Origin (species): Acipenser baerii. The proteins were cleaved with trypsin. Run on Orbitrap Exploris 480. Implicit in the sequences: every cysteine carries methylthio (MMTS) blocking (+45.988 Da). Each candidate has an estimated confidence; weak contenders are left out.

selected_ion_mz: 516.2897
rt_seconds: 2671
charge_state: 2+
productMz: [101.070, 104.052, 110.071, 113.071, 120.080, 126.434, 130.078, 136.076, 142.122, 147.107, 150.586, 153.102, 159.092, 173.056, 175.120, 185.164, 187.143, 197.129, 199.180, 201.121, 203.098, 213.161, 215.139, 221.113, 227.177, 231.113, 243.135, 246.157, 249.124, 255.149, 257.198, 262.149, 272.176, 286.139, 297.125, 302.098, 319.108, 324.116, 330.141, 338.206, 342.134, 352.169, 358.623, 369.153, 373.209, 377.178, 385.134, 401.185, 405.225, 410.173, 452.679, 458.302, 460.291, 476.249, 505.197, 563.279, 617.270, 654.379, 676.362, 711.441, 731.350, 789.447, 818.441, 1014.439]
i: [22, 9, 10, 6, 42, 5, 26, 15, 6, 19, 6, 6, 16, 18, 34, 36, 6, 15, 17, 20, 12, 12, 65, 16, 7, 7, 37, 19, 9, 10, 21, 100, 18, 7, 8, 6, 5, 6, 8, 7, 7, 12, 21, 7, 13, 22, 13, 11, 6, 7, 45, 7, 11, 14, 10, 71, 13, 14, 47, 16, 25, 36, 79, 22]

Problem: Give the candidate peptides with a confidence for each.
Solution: ELLLSVN[Deamidated]SR (very high)

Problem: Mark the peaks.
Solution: 175.120 y1, 215.139 a2, 243.135 b2, 262.149 y2, 338.206 b3-H2O, 377.178 y3, 476.249 y4, 563.279 y5, 676.362 y6, 789.447 y7

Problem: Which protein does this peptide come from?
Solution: Neutral alpha-glucosidase AB (GANAB, A0AAD8CQL2, Acipenser oxyrinchus), residues 159 to 167.